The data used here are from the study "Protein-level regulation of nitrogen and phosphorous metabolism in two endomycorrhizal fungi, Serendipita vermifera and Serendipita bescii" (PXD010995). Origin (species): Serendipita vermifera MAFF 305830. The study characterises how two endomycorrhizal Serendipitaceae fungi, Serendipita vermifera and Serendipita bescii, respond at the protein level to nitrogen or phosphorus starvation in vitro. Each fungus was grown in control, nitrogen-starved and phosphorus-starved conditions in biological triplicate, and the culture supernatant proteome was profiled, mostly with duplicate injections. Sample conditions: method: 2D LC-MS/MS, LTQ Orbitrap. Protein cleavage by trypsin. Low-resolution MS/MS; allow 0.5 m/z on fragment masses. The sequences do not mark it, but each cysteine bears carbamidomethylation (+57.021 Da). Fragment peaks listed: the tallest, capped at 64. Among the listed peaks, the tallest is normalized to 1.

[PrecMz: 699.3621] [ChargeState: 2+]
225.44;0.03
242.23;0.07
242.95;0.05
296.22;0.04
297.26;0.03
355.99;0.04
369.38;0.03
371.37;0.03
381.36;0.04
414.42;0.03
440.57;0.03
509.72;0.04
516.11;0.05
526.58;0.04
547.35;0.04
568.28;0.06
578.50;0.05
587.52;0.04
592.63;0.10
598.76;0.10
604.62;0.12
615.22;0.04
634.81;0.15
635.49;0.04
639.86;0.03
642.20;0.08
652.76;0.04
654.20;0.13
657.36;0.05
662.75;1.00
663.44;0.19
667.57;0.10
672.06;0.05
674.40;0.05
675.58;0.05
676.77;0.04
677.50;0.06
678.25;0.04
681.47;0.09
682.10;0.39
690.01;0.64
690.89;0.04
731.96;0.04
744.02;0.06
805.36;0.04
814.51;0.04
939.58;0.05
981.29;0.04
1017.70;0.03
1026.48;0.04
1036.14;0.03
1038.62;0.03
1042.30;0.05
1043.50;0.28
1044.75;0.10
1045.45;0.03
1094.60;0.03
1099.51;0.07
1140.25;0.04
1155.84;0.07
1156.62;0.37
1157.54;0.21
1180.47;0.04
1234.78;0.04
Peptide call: LQLGNQSQ(+0.98)FYAK
Confidence: probable, 95%
Modified residues: deamidation on Q8
Calculated monoisotopic mass: 1396.6987 Da
Precursor mass error: +7.8 ppm
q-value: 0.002
Protein match: Uncharacterized protein (M408DRAFT_66421, A0A0C2WX76)
Location: 129-140
Precursor neutral mass: 1396.710 Da
Peak assignments:
m/z 381.36: y3
m/z 657.36: y5
m/z 1043.50: y9
m/z 1156.62: y10
m/z 242.23: b2
m/z 654.20: b6
m/z 1017.70: b9
m/z 1180.47: b10
m/z 1026.48: y9-NH3
m/z 690.01: precursor-H2O^2+
m/z 1157.54: y10 isotope